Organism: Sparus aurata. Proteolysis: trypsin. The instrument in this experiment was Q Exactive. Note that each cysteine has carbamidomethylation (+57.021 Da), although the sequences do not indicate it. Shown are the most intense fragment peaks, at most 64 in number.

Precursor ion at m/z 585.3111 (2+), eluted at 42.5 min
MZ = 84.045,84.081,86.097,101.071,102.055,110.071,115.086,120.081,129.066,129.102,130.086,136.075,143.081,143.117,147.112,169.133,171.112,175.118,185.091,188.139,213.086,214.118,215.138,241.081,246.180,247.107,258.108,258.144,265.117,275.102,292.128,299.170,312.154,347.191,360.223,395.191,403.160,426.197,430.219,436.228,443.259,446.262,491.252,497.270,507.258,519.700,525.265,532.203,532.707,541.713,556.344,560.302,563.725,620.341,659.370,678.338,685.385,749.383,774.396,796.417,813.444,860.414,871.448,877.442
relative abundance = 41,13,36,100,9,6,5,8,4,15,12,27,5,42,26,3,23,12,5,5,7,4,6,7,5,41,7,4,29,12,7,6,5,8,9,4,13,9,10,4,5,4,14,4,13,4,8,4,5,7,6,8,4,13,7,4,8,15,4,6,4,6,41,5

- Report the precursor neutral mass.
  M = (m/z − 1.00728) × 2 = 1168.608 Da.

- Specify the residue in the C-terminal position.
  Residue: lysine (K).

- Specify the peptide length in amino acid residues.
  A total of 11 residues.

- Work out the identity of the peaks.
  147.11 -> y(1), 347.19 -> y(3), 446.26 -> y(4), 560.30 -> y(5), 659.37 -> y(6), 774.40 -> y(7), 871.45 -> y(8), 436.23 -> y(8)²⁺, 171.11 -> b(2), 299.17 -> b(3), 129.10 -> y(1)-H2O, 130.09 -> y(1)-NH3, 258.14 -> y(2)-H2O, 491.25 -> y(9)-H2O²⁺, 877.44 -> b(9)-NH3, 143.12 -> a(2), 312.15 -> PDV internal, 426.20 -> PDVN internal, 525.27 -> PDVNV internal, 84.05 -> immonium E-H2O, 84.08 -> immonium K-NH3, 86.10 -> immonium L/I, 101.07 -> immonium Q, 102.06 -> immonium E

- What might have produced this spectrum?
    GLQPDVNVAEK [99%]
Likely also present: EYQELM(+15.99)NVK (2+), giving 246.18 -> y(2), 360.22 -> y(3), 507.26 -> y(4), 620.34 -> y(5), 749.38 -> y(6)